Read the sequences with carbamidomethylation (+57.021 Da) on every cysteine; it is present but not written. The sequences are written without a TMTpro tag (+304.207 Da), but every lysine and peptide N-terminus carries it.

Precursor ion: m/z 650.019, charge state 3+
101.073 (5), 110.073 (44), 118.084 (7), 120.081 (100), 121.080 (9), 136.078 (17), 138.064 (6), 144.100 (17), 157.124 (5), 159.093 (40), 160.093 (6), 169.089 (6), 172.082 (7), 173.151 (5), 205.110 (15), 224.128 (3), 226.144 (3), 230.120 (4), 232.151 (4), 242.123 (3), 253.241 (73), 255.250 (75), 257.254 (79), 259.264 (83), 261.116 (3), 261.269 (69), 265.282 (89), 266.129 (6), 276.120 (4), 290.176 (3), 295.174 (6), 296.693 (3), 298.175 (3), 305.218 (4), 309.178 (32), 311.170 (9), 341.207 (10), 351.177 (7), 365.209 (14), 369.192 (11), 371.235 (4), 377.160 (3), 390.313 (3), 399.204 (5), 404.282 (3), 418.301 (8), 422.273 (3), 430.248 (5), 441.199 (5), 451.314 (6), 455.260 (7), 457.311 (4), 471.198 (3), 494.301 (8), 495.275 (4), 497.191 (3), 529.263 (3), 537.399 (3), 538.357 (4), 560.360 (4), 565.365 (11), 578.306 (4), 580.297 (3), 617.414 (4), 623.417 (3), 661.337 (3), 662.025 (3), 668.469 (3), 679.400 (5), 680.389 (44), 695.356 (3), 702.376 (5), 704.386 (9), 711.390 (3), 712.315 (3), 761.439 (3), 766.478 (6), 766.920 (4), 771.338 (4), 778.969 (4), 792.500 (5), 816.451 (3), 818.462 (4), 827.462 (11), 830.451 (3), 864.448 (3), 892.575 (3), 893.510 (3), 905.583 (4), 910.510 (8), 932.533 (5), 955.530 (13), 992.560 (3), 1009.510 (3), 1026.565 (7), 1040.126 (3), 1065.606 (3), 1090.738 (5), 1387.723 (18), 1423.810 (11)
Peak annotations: immonium Q at 101.073 | immonium H at 110.073 | y1 at 118.084 | immonium F at 120.081 | tag ion at 305.218 | a1 at 390.313 | b1 at 418.301 | b2 at 565.365 | b3 at 680.389 | b10++ at 766.920 | b11++ at 816.451 | b4 at 827.462 | b5 at 955.530 | b6 at 1026.565 | b9-NH3 at 1387.723
Proposed sequence: IFDFQALQHQVAQV, outside chance, 25%
Precursor neutral mass: 1947.035 Da

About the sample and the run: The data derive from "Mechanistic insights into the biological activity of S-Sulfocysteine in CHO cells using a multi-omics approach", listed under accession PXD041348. The sample material stems from Cricetulus griseus. Conditions of this sample: run type: fraction series; strain: CHO-K1 GS; material: cells; extract: tryptic peptides, high pH reversed-phase fraction; fraction: fraction 4. The peptides come from proteins digested with trypsin. Measurements were performed with timsTOF Pro as the instrument.